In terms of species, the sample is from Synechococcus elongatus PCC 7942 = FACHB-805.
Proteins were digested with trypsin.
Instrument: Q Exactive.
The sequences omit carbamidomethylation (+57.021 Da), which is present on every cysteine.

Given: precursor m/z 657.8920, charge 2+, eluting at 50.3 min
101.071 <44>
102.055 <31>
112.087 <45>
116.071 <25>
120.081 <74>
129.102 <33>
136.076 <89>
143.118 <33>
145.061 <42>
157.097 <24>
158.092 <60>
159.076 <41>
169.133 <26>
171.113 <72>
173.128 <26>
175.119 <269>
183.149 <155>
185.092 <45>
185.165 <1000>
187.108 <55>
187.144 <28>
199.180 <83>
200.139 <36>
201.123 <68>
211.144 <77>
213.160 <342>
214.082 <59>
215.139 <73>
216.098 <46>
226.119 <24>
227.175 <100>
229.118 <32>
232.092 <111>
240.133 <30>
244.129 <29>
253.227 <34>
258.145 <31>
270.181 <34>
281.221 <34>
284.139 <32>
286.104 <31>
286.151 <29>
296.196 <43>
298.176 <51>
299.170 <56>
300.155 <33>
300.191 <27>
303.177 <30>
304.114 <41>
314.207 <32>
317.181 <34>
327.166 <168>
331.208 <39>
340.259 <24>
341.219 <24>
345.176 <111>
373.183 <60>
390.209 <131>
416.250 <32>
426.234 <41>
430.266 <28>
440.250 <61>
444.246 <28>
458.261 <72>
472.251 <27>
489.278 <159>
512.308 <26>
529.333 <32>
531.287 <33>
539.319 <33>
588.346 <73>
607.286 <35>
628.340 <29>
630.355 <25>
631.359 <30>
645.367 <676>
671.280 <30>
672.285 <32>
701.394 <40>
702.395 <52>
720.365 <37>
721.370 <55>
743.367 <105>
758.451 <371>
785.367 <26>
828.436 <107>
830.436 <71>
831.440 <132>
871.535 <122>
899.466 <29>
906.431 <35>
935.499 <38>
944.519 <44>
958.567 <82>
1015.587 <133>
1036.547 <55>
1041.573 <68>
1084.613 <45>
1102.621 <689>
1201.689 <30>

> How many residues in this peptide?
Number of residues: 13.

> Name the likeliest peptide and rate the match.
{"LVSGSLIGVVSQR": 0.99}

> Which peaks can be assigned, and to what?
mz,ion
101.071,imm(Q)
112.087,imm(R-NH3)
129.102,GV-CO internal
143.118,IG-CO internal
145.061,SG internal
157.097,GV internal
158.092,y1-NH3
171.113,IG internal
173.128,SL-CO internal
175.119,y1
185.165,a2
187.108,VS internal
199.180,LI-CO internal
201.123,SL internal
213.160,b2
214.082,SGS-H2O internal
216.098,SQ internal
226.119,VSG-H2O internal
227.175,LI internal
232.092,SGS internal
240.133,GSL-H2O internal
244.129,VSG internal
258.145,GSL internal
270.181,IGV internal
286.151,y2-NH3
296.196,SLI-H2O internal
300.191,b3
303.177,y2
314.207,SLI internal
345.176,SGSL internal
373.183,y3-NH3
390.209,y3
416.250,a5
426.234,b5-H2O
444.246,b5
472.251,y4-NH3
489.278,y4
539.319,b6-H2O
588.346,y5
628.340,y6-NH3
645.367,y6
758.451,y7
871.535,y8
958.567,y9
1015.587,y10
1084.613,y11-H2O
1102.621,y11
1201.689,y12